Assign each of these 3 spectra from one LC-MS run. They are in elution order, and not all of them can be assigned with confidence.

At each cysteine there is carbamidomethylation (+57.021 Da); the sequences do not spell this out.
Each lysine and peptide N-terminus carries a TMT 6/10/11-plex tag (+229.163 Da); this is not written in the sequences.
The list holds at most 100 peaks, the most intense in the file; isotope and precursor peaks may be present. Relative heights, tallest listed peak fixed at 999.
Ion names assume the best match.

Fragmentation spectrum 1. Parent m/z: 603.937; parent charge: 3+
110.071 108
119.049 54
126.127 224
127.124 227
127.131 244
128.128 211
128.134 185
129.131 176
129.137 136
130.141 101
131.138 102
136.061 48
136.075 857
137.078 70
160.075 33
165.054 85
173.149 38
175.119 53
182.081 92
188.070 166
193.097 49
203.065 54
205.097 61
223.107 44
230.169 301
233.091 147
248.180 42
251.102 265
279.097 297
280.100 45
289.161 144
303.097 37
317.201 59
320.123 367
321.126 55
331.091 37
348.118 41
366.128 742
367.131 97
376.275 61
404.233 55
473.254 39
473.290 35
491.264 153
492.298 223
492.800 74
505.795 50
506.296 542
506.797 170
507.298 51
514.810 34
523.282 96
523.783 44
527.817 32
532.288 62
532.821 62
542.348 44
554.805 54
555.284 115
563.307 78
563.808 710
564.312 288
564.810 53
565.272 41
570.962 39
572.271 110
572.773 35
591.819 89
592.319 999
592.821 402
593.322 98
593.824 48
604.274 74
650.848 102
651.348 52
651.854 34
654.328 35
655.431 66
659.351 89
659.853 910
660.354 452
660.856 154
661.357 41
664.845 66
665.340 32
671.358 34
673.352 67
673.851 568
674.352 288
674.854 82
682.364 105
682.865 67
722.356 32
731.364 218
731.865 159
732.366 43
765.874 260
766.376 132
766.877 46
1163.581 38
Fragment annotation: 126.127 = reporter, 127.124 = reporter, 127.131 = reporter, 128.128 = reporter, 128.134 = reporter, 129.131 = reporter, 129.137 = reporter, 130.141 = reporter, 131.138 = reporter, 136.075 = Y immonium, 137.078 = Y immonium M+1, 182.081 = y1, 230.169 = cleaved tag, 251.102 = y2-98, 279.097 = int(YD), 280.100 = int(YD) M+1, 317.201 = b1, 366.128 = y3-98, 367.131 = y3-98 M+1, 404.233 = b2, 473.254 = b3-18, 473.290 = int(KD), 491.264 = b3, 506.296 = b5^2+, 506.797 = b5^2+ M+1, 507.298 = b5^2+ M+2, 554.805 = b6-18^2+, 563.808 = b6^2+, 564.312 = b6^2+ M+1, 564.810 = b6^2+ M+2, 592.319 = b7^2+, 592.821 = b7^2+ M+1, 593.322 = b7^2+ M+2, 593.824 = b7^2+ M+3, 654.328 = b4, 664.845 = b8-18^2+, 673.851 = b8^2+, 674.352 = b8^2+ M+1, 674.854 = b8^2+ M+2, 722.356 = b9-18^2+, 731.364 = b9^2+, 731.865 = b9^2+ M+1, 732.366 = b9^2+ M+2, 765.874 = b10-98^2+, 766.376 = b10-98^2+ M+1, 766.877 = b10-98^2+ M+2
Peptide matches:
  SSSYKDGYDS(ph)Y [high, 99%]
Modified residues: phosphorylation on S10
Molecular formula: C71[13C]8H115N14[15N]2O30P
Backbone bonds with an ion: 10 of 10

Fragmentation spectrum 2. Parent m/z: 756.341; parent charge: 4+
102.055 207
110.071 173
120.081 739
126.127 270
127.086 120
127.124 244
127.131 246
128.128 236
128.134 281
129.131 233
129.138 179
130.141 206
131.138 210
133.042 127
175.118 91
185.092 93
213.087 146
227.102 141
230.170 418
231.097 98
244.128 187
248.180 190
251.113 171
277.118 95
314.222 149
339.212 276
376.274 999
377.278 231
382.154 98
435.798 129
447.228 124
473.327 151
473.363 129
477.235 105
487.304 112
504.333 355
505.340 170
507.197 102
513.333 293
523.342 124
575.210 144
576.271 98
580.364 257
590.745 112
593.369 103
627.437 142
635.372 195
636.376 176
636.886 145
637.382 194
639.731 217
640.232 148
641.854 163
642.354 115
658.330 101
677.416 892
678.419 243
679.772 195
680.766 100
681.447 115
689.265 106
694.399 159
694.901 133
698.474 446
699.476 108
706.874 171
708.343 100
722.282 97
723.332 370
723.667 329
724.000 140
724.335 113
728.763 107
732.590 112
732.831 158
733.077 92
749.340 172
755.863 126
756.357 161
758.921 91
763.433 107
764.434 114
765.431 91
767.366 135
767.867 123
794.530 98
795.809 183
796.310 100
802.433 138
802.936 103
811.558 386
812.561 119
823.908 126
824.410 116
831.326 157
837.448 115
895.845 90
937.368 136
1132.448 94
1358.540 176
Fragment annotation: 102.055 = E immonium, 110.071 = H immonium, 120.081 = F immonium, 126.127 = reporter, 127.124 = reporter, 127.131 = reporter, 128.128 = reporter, 128.134 = reporter, 129.131 = reporter, 129.138 = reporter, 130.141 = reporter, 131.138 = reporter, 133.042 = C(cam) immonium, 230.170 = cleaved tag, 339.212 = y4^2+, 376.274 = y1, 377.278 = y1 M+1, 523.342 = y2, 580.364 = y3, 677.416 = y4, 678.419 = y4 M+1, 680.766 = b10-17^2+, 795.809 = b12-17^2+, 796.310 = b12-17^2+ M+1, 831.326 = b13-17^2+, 837.448 = y5, 895.845 = b14-17^2+
Peptide matches:
  QSDHS(ph)PSAEETEAETEFCPGFK isolated at M+1 [medium, 65%]
  QS(ph)DHSPSAEETEAETEFCPGFK isolated at M+1 [very low, 15%]
  none of these [very low, 20%]
Localization is not certain.

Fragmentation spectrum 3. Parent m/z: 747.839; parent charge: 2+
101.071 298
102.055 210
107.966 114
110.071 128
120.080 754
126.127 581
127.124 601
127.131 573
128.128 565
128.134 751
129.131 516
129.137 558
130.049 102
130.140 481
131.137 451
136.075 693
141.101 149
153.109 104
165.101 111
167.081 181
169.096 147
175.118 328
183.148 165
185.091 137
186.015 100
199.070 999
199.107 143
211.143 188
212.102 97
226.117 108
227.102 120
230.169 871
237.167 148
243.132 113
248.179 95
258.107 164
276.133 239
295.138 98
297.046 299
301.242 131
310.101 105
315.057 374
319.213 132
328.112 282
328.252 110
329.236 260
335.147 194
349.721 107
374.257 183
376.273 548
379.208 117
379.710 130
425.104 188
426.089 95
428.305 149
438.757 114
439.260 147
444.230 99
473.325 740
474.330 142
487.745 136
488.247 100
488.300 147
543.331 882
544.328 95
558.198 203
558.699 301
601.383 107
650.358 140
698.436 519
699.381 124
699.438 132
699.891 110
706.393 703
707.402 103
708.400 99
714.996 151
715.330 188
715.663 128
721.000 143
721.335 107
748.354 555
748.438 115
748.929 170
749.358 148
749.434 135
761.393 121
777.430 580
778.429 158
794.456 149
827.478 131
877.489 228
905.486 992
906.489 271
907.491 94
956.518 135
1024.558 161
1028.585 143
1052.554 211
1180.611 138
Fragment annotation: 101.071 = Q immonium, 102.055 = E immonium, 120.080 = F immonium, 126.127 = reporter, 127.124 = reporter, 127.131 = reporter, 128.128 = reporter, 128.134 = reporter, 129.131 = reporter, 129.137 = reporter, 130.140 = reporter, 131.137 = reporter, 136.075 = Y immonium, 186.015 = y1, 230.169 = cleaved tag, 297.046 = y2-18, 301.242 = a1, 315.057 = y2, 329.236 = b1, 425.104 = y3-18, 426.089 = y3-17, 428.305 = b2, 543.331 = b3, 706.393 = b4, 707.402 = b4 M+1, 749.434 = a5, 777.430 = b5, 778.429 = b5 M+1, 877.489 = a6, 905.486 = b6, 906.489 = b6 M+1, 907.491 = b6 M+2, 1024.558 = a7, 1052.554 = b7, 1180.611 = b8
Peptide matches:
  VVDYAQFQES(ph) [high, 99%]
Modified residues: phosphorylation on S10
Molecular formula: C61[13C]4H97N13[15N]O24P
Backbone bonds with an ion: 9 of 9

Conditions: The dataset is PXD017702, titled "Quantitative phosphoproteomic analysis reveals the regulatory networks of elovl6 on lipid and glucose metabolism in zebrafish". organism=Danio rerio. The study asks how loss of the fatty acid elongase elovl6 rewires lipid and glucose metabolism in zebrafish liver. Livers of wild-type and elovl6 knockout fish (three fish pooled per sample, three samples per genotype) were analysed by transcriptomics, TMT proteomics and TMT phosphoproteomics. These runs are high-pH fractions of one TMT-labelled, phosphopeptide-enriched pool holding both genotypes. The sample: material: liver; extract: IMAC phosphopeptide enrichment; tmt mix: wild type and elovl6 knockout livers. Protein cleavage by trypsin. How were the spectra acquired? On Q Exactive Plus, using HCD.